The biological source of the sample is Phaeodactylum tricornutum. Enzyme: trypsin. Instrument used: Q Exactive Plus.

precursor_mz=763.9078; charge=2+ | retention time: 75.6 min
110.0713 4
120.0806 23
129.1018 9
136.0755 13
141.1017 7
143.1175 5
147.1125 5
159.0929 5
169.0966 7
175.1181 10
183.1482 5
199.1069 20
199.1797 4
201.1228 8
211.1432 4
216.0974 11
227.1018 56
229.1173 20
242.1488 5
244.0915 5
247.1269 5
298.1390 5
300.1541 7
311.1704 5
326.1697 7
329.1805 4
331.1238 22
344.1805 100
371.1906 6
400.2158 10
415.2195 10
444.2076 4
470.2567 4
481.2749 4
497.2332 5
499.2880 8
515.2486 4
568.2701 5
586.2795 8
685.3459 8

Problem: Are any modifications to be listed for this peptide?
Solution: No.

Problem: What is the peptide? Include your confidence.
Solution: SQDIAAVVTGGLAPEV
Est. probability: 99%
Alternatives: none found

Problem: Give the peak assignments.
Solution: 344.1805 [y3], 227.1018 [PE internal], 331.1238 [b3], 229.1173 [y2-H2O], 199.1069 [PE-CO internal], 216.0974 [b2], 415.2195 [y4], 685.3459 [b7], 201.1228 [VT internal], 586.2795 [b6], 169.0966 [AP internal], 300.1541 [DIA internal], 326.1697 [y3-H2O], 141.1017 [AP-CO internal], 371.1906 [DIAA internal], 497.2332 [b5-H2O], 244.0915 [QD internal], 247.1269 [y2], 242.1488 [AAV internal], 568.2701 [b6-H2O], 298.1390 [APE internal], 444.2076 [b4], 515.2486 [b5], 329.1805 [TGGL internal]

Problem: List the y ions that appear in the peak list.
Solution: y2, y3 and y4.